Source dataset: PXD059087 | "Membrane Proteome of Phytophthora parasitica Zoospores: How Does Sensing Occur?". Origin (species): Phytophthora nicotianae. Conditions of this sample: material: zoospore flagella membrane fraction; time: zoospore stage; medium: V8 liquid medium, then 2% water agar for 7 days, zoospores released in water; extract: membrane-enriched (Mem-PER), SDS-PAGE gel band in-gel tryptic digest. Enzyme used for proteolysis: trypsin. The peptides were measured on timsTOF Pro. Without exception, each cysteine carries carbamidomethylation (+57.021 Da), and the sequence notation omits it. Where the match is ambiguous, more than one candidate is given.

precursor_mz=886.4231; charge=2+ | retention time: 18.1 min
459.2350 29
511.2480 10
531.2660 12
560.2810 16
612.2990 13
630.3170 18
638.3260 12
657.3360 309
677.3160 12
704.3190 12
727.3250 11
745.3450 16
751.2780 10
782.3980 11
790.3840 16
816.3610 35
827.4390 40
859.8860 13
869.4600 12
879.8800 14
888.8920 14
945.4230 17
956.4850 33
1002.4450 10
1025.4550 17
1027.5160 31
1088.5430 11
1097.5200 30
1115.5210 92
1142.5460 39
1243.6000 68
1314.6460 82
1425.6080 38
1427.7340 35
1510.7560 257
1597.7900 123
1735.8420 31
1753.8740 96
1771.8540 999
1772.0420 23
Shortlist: {"SSSPVATDAEGLPSSPNR": "99%"}
Mods: none; Formula: C72H118N22O30; Calculated mass: 1770.8384 Da; Intensity explained: 84%; Backbone bonds with an ion: 11 of 17; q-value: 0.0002; Specificity: one end was not made by the enzyme
Ions assigned: {"511.2480": "b(6)-18", "560.2810": "y(5)", "612.2990": "b(7)-18", "630.3170": "b(7)", "657.3360": "y(6)", "727.3250": "b(8)-18", "745.3450": "b(8)", "790.3840": "y(16)-18^2", "827.4390": "y(8)", "945.4230": "b(10)", "956.4850": "y(9)", "1002.4450": "b(11)", "1027.5160": "y(10)", "1097.5200": "b(12)-18", "1115.5210": "b(12)", "1142.5460": "y(11)", "1243.6000": "y(12)", "1314.6460": "y(13)", "1510.7560": "y(15)", "1597.7900": "y(16)", "1771.8540": "prec"}